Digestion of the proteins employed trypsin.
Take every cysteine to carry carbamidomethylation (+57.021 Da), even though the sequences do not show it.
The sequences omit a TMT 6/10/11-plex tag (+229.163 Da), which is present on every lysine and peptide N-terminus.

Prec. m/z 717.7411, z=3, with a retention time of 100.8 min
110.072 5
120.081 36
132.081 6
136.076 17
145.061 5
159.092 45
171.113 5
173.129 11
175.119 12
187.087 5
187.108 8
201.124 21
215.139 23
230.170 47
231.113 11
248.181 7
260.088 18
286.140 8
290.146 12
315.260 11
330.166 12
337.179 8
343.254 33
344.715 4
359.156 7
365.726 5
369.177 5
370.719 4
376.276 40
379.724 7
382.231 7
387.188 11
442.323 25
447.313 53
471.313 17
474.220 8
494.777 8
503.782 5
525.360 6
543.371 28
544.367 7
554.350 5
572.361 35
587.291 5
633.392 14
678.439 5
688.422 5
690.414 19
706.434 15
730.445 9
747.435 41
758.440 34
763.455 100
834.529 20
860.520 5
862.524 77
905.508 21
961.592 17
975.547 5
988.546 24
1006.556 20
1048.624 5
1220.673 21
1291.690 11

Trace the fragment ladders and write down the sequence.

The 3+ precursor ion, m/z 717.7411, has neutral mass 2150.201 Da.

y-ion ladder, read starting at the C-terminus, from H2O plus a proton (19.018):
y1 376.276: +357.258 = K(+229.16)
y2 447.313: +71.037 = A
y3 633.392: +186.079 = W
y4 690.414: +57.022 = G
y5 747.435: +57.021 = G
y6 860.520: +113.085 = L/I
y7 975.547: +115.027 = D
Last y ion to whole peptide (MH+): 1175.66 = a gap that this step does not resolve

The b ions, taken from the N-terminus, build up from a proton (1.007):
b1 343.254: +342.247 = L/I with the terminal +229.16
b2 471.313: +128.059 = Q
b3 572.361: +101.048 = T
b4 758.440: +186.079 = W
b5 905.508: +147.068 = F
b6 1006.556: +101.048 = T
b ion 1291.690: +285.134 = a gap that fits E + R, or V + W (order open)

From b 1006.556, y 975.547 and the neutral mass: 170.11 = a gap that fits A + V, or G + L/I (order open)

Result: LQTWFT(170.11 Da)DLGGWAK, incomplete where a mass is shown. I and L are not distinguished.

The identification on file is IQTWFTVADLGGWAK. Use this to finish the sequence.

- VA: calculated 170.106, observed 170.11
Calculated mass 2150.193 Da; observed 2150.201 Da.

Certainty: 0.99
Peaks accounted for: 120.08 -> Imm-F, 159.09 -> Imm-W, 171.11 -> int. VA, 173.13 -> int. TV-28, 201.12 -> int. TV, 230.17 -> whole tag, 286.14 -> int. VAD, 315.26 -> a1, 343.25 -> b1, 376.28 -> y1, 387.19 -> int. TVAD, 447.31 -> y2, 471.31 -> b2, 544.37 -> a3, 554.35 -> b3-18, 572.36 -> b3, 633.39 -> y3, 690.41 -> y4, 730.45 -> a4, 747.44 -> y5, 758.44 -> b4, 860.52 -> y6, 905.51 -> b5, 975.55 -> y7, 988.55 -> b6-18, 1006.56 -> b6, 1291.69 -> b9